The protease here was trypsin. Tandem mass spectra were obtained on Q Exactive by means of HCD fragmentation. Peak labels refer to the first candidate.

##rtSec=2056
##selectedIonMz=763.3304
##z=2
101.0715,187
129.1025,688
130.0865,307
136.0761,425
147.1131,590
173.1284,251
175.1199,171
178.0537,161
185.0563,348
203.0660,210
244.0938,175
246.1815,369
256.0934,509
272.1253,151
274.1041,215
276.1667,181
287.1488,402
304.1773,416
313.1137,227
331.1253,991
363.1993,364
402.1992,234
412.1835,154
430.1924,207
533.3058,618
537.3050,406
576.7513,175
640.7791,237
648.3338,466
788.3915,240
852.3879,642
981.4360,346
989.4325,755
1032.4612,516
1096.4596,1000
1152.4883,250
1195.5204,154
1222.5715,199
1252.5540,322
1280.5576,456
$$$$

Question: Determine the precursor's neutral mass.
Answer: In daltons, 1524.646, from (m/z − 1.00728) × 2.

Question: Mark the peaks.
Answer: 175.12 y1, 276.17 y2, 363.20 y3, 533.31 y5, 648.33 y6, 852.39 y8, 981.44 y9, 1096.46 y10, 1195.52 y11, 1252.55 y12, 203.07 b2, 274.10 b3, 331.13 b4, 430.19 b5, 788.39 y8-CH4SO, 1032.46 y10-CH4SO, 185.06 b2-H2O, 256.09 b3-H2O, 313.11 b4-H2O, 412.18 b5-H2O, 402.20 a5, 272.13 GVD internal

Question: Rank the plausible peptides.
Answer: DSAGVDEGM[+15.9949]N[+0.9840]GLSTR [99%]

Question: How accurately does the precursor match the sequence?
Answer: Using the theoretical m/z of 763.3254, one obtains an error of +6.6 ppm.

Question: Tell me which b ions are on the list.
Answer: b2, b3, b4 and b5.